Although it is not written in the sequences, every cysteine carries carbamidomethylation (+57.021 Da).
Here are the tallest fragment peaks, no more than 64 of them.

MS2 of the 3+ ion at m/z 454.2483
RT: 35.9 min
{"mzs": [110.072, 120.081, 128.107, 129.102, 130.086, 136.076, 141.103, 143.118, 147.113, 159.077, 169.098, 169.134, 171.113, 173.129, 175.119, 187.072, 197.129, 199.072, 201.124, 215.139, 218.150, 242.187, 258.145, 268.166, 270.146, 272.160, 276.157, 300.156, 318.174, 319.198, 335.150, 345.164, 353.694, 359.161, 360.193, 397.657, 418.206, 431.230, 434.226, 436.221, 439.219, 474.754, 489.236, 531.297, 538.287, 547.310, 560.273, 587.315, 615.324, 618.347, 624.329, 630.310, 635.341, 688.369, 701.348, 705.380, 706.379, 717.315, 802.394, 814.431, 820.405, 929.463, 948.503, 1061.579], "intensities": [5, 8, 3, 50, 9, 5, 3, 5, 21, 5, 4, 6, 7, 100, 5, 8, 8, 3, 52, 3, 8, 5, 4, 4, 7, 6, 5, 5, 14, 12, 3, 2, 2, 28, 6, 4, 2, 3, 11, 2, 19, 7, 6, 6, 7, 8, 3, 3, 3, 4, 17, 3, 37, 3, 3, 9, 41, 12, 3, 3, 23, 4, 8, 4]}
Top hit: LGELKDSAIDTAK
Confidence in the match: very strong, 99%
Formula: C58H101N15O22; Calculated mass: 1359.7246 Da; Precursor error: -1.1 ppm; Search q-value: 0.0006; Measured neutral mass: 1359.723 Da; Stretches of unproven order: none
Annotation:
y1 147.113
y2 218.150
y3 319.198
y4 434.226
y5 547.310
y6 618.347
y7 705.380
y8 820.405
y9 948.503
y9^2+ 474.754
y10 1061.579
y10^2+ 531.297
y12^2+ 624.329
b2 171.113
b3 300.156
b8 814.431
y1-H2O 129.102
y1-NH3 130.086
y2-NH3 201.124
y8-H2O 802.394
y12-H2O^2+ 615.324
a2 143.118
a3 272.160

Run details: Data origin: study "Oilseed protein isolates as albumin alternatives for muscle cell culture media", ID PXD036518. The sample: organism: Brassica napus; material: rapeseed protein isolate; extract: alkaline extraction, acid precipitation, soluble at pH 7.2, ultrafiltration 3 kDa. The proteins had been digested by trypsin. Spectra were acquired by HCD fragmentation; the instrument was Orbitrap Exploris 480.